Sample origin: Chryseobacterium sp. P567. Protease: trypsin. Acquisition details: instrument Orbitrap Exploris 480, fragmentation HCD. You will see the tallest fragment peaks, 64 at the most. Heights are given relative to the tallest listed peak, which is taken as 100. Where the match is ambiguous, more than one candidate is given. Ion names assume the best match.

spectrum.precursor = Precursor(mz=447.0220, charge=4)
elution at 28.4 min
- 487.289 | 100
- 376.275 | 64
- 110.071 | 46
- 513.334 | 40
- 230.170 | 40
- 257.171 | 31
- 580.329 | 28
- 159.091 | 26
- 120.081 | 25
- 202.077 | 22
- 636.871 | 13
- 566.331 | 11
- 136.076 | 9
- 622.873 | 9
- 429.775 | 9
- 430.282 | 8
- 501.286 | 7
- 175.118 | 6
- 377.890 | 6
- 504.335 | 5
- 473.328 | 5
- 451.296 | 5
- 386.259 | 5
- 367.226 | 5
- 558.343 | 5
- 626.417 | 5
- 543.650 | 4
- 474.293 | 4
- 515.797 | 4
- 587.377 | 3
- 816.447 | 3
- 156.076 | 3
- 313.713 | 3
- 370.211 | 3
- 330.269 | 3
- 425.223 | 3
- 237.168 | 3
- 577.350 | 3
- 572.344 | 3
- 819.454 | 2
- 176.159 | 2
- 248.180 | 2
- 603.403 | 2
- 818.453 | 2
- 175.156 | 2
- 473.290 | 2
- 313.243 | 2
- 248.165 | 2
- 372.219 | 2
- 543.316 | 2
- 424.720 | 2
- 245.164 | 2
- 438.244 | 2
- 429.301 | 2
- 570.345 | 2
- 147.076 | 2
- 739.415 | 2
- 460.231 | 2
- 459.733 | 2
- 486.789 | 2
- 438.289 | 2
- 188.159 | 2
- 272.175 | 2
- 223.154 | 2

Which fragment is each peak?
110.071 H immonium
159.091 W immonium
230.170 intact tag
257.171 y2^2
313.713 y3^2
376.275 y1
386.259 b2
429.775 b4^2
473.290 a3
487.289 b5^2
501.286 b3
513.334 y2
580.329 b6^2
626.417 y3
636.871 b7^2

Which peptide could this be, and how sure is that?
[+229.1629]-GVDK[+229.1629]DWLHK[+229.1629]
P(correct): 99%
Other candidates: -

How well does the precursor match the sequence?
That is an error of +2.0 ppm, since the calculated m/z is 447.0211.